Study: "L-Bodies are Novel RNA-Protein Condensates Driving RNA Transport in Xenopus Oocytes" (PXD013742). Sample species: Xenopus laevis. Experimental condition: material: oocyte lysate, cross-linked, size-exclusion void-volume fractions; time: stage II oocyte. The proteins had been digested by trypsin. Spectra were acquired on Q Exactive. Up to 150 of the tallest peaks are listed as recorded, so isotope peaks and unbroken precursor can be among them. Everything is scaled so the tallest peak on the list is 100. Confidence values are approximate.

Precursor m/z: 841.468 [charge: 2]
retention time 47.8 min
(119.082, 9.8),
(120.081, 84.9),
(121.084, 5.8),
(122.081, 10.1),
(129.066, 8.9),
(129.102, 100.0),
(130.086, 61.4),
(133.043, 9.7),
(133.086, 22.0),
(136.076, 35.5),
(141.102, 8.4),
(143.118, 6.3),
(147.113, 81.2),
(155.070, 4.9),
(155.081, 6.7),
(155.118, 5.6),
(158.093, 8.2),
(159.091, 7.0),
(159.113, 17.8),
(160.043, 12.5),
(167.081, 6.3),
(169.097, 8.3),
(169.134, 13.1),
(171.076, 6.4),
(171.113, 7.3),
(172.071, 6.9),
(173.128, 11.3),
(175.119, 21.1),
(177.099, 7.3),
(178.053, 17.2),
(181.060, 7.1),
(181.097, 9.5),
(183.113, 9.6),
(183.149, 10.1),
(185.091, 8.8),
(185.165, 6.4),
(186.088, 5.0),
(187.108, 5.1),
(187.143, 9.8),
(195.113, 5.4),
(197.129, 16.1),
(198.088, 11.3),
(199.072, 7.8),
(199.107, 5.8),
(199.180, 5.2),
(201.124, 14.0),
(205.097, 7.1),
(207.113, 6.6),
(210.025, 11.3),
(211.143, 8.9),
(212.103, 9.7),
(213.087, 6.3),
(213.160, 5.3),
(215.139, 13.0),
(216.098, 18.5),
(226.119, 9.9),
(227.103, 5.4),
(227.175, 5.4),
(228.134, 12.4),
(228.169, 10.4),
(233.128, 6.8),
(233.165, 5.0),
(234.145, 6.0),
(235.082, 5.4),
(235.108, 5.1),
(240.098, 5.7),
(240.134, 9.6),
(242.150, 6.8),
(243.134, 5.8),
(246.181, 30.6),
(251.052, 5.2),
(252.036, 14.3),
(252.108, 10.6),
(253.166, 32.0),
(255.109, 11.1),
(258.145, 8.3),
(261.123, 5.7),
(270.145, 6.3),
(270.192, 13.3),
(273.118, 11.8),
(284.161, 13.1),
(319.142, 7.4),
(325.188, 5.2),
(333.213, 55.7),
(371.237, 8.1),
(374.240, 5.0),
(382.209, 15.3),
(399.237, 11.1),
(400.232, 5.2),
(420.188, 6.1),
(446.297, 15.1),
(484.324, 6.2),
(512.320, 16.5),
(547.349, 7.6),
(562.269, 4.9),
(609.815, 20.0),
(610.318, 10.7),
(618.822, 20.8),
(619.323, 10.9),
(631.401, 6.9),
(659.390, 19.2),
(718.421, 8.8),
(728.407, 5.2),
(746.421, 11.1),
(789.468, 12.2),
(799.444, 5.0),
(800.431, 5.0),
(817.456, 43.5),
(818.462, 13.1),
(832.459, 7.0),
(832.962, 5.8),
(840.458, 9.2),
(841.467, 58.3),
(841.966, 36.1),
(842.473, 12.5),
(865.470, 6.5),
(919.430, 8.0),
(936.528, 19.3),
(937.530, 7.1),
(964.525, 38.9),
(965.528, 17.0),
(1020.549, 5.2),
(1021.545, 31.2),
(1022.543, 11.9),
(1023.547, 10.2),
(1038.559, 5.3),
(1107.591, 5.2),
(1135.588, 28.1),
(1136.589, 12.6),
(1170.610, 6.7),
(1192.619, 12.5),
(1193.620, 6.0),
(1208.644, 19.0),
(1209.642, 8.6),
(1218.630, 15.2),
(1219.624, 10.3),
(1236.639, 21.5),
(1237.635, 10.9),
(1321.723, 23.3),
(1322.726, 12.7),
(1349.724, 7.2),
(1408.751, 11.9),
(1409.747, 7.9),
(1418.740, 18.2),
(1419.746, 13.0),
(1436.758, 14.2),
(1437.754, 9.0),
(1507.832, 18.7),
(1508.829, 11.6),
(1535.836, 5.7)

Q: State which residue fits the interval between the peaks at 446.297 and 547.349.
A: The two peaks differ by 101.052; this matches threonine (T), residue mass 101.048.

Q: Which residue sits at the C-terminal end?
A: The residue is lysine (K).

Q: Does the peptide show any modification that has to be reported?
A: No, nothing to report.

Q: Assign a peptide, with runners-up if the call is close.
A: LREIFSAFGNTLSVK, 0.99

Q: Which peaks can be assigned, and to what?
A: [(147.113, "y1+"), (246.181, "y2+"), (333.213, "y3+"), (446.297, "y4+"), (547.349, "y5+"), (865.470, "y8+"), (1170.610, "y11+"), (270.192, "b2+"), (399.237, "b3+"), (512.320, "b4+"), (659.390, "b5+"), (746.421, "b6+"), (817.456, "b7+"), (964.525, "b8+"), (1021.545, "b9+"), (1135.588, "b10+"), (1236.639, "b11+"), (618.822, "b11++"), (1349.724, "b12+"), (1436.758, "b13+"), (1535.836, "b14+"), (129.102, "y1-H2O+"), (130.086, "y1-NH3+"), (228.169, "y2-H2O+"), (253.166, "b2-NH3+"), (382.209, "b3-NH3+"), (728.407, "b6-H2O+"), (799.444, "b7-H2O+"), (800.431, "b7-NH3+"), (400.232, "b7-H2O++"), (1218.630, "b11-H2O+"), (609.815, "b11-H2O++"), (1418.740, "b13-H2O+"), (371.237, "a3+"), (484.324, "a4+"), (718.421, "a6+"), (936.528, "a8+"), (1107.591, "a10+"), (1208.644, "a11+"), (1321.723, "a12+"), (1408.751, "a13+"), (1507.832, "a14+"), (832.459, "precursor-H2O++"), (841.467, "precursor++"), (159.113, "internal-SV-CO"), (169.097, "internal-SV-H2O"), (172.071, "internal-GN"), (173.128, "internal-LS-CO"), (183.113, "internal-LS-H2O"), (187.108, "internal-SV"), (187.143, "internal-TL-CO"), (197.129, "internal-TL-H2O"), (198.088, "internal-NT-H2O"), (201.124, "internal-LS"), (205.097, "internal-FG"), (207.113, "internal-FS-CO"), (215.139, "internal-TL"), (216.098, "internal-NT"), (235.108, "internal-FS"), (243.134, "internal-EI"), (255.109, "internal-GNT-H2O"), (273.118, "internal-GNT"), (319.142, "internal-FGN"), (420.188, "internal-FGNT"), (120.081, "imm F"), (121.084, "imm F M+1"), (610.318, "b11-H2O++ M+1"), (619.323, "b11++ M+1"), (818.462, "b7+ M+1"), (832.962, "precursor-H2O++ M+1"), (841.966, "precursor++ M+1"), (842.473, "precursor++ M+2"), (937.530, "a8+ M+1"), (965.528, "b8+ M+1"), (1022.543, "b9+ M+1"), (1023.547, "b9+ M+2"), (1136.589, "b10+ M+1"), (1209.642, "a11+ M+1"), (1219.624, "b11-H2O+ M+1"), (1237.635, "b11+ M+1"), (1322.726, "a12+ M+1"), (1409.747, "a13+ M+1"), (1419.746, "b13-H2O+ M+1"), (1437.754, "b13+ M+1"), (1508.829, "a14+ M+1")]

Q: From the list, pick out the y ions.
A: y1, y2, y3, y4, y5, y8 and y11.

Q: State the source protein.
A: Embryonic polyadenylate-binding protein A (epabp-a, Q98SP8), residues 207 to 221 (shared; other genes: 2).

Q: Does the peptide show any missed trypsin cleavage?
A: 1, located after R2.

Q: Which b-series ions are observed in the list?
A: b2, b3, b4, b5, b6, b7, b8, b9, b10, b11, b12, b13 and b14.